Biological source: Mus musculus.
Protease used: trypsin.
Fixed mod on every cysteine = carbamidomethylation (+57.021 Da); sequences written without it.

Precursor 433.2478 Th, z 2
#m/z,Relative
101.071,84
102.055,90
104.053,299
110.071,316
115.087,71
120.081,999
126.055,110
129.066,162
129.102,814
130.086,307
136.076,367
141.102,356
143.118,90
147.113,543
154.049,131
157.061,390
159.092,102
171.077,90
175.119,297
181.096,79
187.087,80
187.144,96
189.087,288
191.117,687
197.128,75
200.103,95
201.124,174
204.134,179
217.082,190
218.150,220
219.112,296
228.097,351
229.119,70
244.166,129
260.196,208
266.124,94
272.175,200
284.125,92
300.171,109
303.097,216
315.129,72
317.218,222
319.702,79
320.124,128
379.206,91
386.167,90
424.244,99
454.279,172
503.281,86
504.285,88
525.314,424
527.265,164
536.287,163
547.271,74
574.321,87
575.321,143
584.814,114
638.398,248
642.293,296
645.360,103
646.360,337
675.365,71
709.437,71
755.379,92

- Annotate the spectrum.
  101.071 is Imm-Q, 110.071 is Imm-H, 129.066 is a1, 129.102 is y1-18, 130.086 is y1-17, 147.113 is y1, 157.061 is b1, 200.103 is a2, 228.097 is b2, 260.196 is y2, 266.124 is int AHG, 317.218 is y3, 319.702 is y6(2+), 379.206 is int LAHG, 424.244 is precursor-18(2+), 454.279 is y4, 525.314 is y5, 638.398 is y6, 709.437 is y7

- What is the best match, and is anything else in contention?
  [Formyl]-QALAHGLK [very likely]

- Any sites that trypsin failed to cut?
  No missed cleavages.

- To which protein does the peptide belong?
  Aconitate hydratase, mitochondrial (Aco2, Q99KI0), residues 402 to 409.

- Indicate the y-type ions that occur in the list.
  y1, y2, y3, y4, y5, y6 and y7.

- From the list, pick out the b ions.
  b1 and b2.